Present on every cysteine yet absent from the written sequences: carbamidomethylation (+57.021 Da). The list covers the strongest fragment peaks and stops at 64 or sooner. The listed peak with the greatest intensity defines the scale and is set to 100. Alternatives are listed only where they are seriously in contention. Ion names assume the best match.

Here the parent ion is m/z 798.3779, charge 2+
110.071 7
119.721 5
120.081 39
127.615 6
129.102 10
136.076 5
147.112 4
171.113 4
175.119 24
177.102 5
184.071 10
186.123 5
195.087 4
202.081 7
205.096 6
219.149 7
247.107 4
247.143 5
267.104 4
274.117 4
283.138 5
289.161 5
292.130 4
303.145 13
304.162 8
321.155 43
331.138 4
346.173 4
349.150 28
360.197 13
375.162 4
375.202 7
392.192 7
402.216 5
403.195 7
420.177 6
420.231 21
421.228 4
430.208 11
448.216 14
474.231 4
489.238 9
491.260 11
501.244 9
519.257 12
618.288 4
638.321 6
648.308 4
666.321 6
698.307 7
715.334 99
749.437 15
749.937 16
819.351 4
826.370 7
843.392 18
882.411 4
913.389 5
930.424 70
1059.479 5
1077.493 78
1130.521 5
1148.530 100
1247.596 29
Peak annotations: 175.119 (y1+ +R), 289.161 (y2+ +N), 360.197 (y3+ +A), 489.238 (y4+ +E), 618.288 (y5+ +E), 715.334 (y6+ +P), 843.392 (y7+ +Q), 930.424 (y8+ +S), 1077.493 (y9+ +F), 1148.530 (y10+ +A), 1247.596 (y11+ +V), 202.081 (b3+ +GSG), 349.150 (b4+ +F), 448.216 (b5+ +V), 519.257 (b6+ +A), 666.321 (b7+ +F), 698.307 (y6-NH3+), 826.370 (y7-NH3+), 913.389 (y8-NH3+), 1059.479 (y9-H2O+), 1130.521 (y10-H2O+), 184.071 (b3-H2O+), 331.138 (b4-H2O+), 430.208 (b5-H2O+), 501.244 (b6-H2O+), 648.308 (b7-H2O+), 321.155 (a4+), 491.260 (a6+), 171.113 (int. VA), 177.102 (int. GF-CO), 205.096 (int. GF), 219.149 (int. FV-CO), 247.143 (int. FV), 274.117 (int. SGF-H2O), 292.130 (int. SGF), 304.162 (int. GFV), 375.202 (int. GFVA), 120.081 (immonium F)
Ranked matches:
1. GSGFVAFSQPEEANR - very high, 99%
Precursor error: +2.3 ppm
Explained intensity: 80%
Bond coverage: 12 of 14
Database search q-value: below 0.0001

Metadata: The sample analysed here came from Marchantia polymorpha. Recorded for this sample: run type: fraction series; material: thallus with rhizoids; pooled conditions: Tak-1, Tak-2, Mpfer-1, Mpmri-1; extract: strong cation exchange fractionation; fraction: SCX fraction 8. Enzyme used for proteolysis: trypsin. The instrument in this experiment was Q Exactive Plus; ions were fragmented by HCD.